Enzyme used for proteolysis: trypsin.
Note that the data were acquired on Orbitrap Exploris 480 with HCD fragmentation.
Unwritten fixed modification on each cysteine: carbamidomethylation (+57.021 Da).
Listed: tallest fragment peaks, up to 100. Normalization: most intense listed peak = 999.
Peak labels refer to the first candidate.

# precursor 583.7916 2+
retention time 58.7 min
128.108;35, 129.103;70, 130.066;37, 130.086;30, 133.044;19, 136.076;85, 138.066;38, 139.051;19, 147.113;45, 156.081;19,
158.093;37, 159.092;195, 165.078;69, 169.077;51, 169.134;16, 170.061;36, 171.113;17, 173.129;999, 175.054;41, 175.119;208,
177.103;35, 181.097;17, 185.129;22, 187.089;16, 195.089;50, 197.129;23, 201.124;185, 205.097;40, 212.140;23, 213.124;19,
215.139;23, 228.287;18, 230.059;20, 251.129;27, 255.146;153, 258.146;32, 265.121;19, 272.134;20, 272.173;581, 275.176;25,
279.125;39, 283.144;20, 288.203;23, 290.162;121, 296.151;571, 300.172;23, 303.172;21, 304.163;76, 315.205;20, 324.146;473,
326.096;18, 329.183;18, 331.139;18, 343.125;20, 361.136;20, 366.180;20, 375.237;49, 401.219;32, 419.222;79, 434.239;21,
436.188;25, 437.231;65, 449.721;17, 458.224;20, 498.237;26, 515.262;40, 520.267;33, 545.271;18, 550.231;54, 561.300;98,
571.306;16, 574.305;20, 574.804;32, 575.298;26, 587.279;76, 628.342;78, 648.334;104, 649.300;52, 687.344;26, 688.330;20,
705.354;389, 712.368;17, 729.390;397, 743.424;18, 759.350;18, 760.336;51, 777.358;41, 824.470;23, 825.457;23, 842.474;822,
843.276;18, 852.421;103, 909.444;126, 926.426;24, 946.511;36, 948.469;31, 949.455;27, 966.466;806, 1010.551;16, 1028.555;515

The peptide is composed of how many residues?
Number of residues: 12.

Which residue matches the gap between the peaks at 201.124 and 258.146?
Between the peaks lies a gap of 57.022, matching glycine (G), for which the residue mass is 57.021.

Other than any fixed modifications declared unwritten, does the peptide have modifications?
Nope.

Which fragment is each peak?
y1 +R at 175.119, y2 +I at 288.203, y3 +S at 375.237, y5 +GE at 561.300, y6 +S at 648.334, y7 +G at 705.354, y8 +F at 852.421, y9 +G at 909.444, y10 +G at 966.466, b2 +SI at 201.124, b3 +G at 258.146, y1-NH3 at 158.093, y7-H2O at 687.344, y7-NH3 at 688.330, a2 at 173.129, SGES internal at 361.136

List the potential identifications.
SIGGFGSGESIR
Reliability: strong
Likely also present: HWITINEPR (2+), giving y2 at 272.173, b2 at 324.146, b3 at 437.231, y5 at 628.342, y6 at 729.390, y7 at 842.474, y8 at 1028.555